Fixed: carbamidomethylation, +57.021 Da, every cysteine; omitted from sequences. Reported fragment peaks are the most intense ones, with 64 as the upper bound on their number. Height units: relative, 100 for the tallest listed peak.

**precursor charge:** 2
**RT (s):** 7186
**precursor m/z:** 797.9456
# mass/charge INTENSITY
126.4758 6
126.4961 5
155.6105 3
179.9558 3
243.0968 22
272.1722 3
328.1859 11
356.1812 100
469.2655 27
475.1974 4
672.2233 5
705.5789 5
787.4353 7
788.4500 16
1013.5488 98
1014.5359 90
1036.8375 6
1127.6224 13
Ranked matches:
1. [+42.0106]-AELLLPEPFASIPR [90%]
Precursor error: +0.0 ppm | Explained intensity: 63% | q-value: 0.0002 | Protein: Tryptophan synthase beta chain-like PALP domain-containing protein (SMACR_08345, A0A8S8ZM86) | Residues: 2-15 | Measured neutral mass: 1593.877 Da | Order not shown by the fragments: A1-E2, P6-E7, P8-I12, P13-R14
Fragment annotation: b2 243.0968 | y2 272.1722 | a3 328.1859 | b3 356.1812 | b4 469.2655 | y7 787.4353 | y9 1013.5488

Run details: Biological source: Sordaria macrospora. Experimental condition: strain: R19027 (wild type); genotype: wild type; genome: PRJNA391581; material: mycelium; time: 7 days; medium: BMM liquid medium; method: trypsin digestion, pH 8. The peptides result from digestion with trypsin.